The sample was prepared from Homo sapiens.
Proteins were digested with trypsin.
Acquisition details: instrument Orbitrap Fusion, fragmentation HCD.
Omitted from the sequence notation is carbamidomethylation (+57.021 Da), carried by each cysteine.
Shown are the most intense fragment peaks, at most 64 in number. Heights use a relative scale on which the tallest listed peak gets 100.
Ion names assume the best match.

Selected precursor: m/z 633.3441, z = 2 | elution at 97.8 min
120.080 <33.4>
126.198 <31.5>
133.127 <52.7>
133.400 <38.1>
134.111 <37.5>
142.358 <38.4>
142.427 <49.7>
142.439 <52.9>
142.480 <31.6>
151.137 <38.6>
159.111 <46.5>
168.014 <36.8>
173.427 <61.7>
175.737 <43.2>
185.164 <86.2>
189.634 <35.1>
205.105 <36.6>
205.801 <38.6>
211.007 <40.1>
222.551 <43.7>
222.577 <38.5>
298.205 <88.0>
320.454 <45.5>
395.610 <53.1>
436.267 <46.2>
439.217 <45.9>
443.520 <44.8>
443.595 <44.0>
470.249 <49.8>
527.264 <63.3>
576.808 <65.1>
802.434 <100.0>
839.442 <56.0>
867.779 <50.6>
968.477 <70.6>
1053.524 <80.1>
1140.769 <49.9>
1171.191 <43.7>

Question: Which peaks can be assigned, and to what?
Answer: y1 151.137, y2 298.205, y6 802.434, y7^2 470.249, y8 1053.524, y8^2 527.264, y9^2 576.808, b7 839.442, b8 968.477, y1-H2O 133.127, y1-NH3 134.111, a2 185.164, imm(F) 120.080

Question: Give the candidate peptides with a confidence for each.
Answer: LVNHFVEEFK[+4.0251]
Probability: 99%

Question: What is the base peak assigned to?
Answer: m/z 802.434: y6, the last 6 residues (FVEEFK), charge 1+.